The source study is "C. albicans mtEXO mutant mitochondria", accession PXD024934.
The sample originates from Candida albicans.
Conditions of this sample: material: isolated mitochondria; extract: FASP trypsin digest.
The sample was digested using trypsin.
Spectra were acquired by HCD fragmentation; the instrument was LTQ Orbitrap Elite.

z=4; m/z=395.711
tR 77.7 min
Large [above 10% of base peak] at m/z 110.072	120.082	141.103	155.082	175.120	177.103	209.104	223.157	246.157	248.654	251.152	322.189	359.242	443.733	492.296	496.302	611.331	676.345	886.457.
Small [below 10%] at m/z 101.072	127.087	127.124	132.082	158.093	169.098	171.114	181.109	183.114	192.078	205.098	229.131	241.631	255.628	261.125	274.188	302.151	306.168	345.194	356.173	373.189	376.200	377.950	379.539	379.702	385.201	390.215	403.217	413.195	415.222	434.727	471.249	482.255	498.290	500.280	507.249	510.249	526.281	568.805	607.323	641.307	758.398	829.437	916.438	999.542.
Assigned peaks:
* 175.12 = y1
* 246.16 = y2
* 359.24 = y3
* 496.30 = y4
* 248.65 = y4²⁺
* 611.33 = y5
* 306.17 = y5²⁺
* 758.40 = y6
* 379.70 = y6²⁺
* 829.44 = y7
* 415.22 = y7²⁺
* 886.46 = y8
* 443.73 = y8²⁺
* 999.54 = y9
* 500.28 = y9²⁺
* 568.81 = y10²⁺
* 379.54 = y10³⁺
* 403.22 = y11³⁺
* 471.25 = y13³⁺
* 377.95 = y14⁴⁺
* 169.10 = b2
* 373.19 = b4
* 376.20 = b8²⁺
* 158.09 = y1-NH3
* 229.13 = y2-NH3
* 434.73 = y8-H2O²⁺
* 141.10 = a2
* 345.19 = a4
* 127.09 = internal PG-CO
* 155.08 = internal PG
* 171.11 = internal LG
* 177.10 = internal GF-CO
* 181.11 = internal AH-CO
* 205.10 = internal GF
* 209.10 = internal AH
* 223.16 = internal HL-CO
* 251.15 = internal HL
* 302.15 = internal PGF
* 322.19 = internal AHL
* 356.17 = internal FAH
* 413.20 = internal GFAH
* 510.25 = internal PGFAH
* 110.07 = Imm-H
* 120.08 = Imm-F
What it could be:
- APGFAHLGAFDHIAR - 99%
PTMs: none
Order not shown by the fragments: G3-F4